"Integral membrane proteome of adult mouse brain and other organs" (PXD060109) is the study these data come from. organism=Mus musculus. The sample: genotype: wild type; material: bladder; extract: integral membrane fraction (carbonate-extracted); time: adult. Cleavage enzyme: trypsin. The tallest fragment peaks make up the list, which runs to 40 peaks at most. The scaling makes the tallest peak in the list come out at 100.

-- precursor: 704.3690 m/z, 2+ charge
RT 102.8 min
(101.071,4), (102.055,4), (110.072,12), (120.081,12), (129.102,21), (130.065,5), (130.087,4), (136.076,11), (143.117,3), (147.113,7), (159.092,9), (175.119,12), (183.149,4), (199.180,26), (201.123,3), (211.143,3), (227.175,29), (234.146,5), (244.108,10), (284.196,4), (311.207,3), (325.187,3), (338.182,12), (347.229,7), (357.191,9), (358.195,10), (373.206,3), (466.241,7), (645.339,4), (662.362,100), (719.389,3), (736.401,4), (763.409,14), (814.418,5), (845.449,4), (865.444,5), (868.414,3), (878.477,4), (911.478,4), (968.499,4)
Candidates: {"LLLGPC(triox)TPVQYR": "85%"}
Calculated mass: 1406.7228 Da; Precursor error: +0.5 ppm; Bond coverage: 6 of 11; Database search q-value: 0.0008; Species: Mus musculus; Neutral mass: 1406.723 Da; Stretches of unproven order: L3-C6, P8-V9
Labelled peaks: 101.07 = Q immonium | 136.08 = Y immonium | 175.12 = y1+ | 199.18 = a2+ | 227.18 = b2+ | 284.20 = int LLG | 325.19 = int PVQ | 338.18 = y2+ | 373.21 = y6-H2O++ | 466.24 = y3+ | 662.36 = y5+ | 763.41 = y6+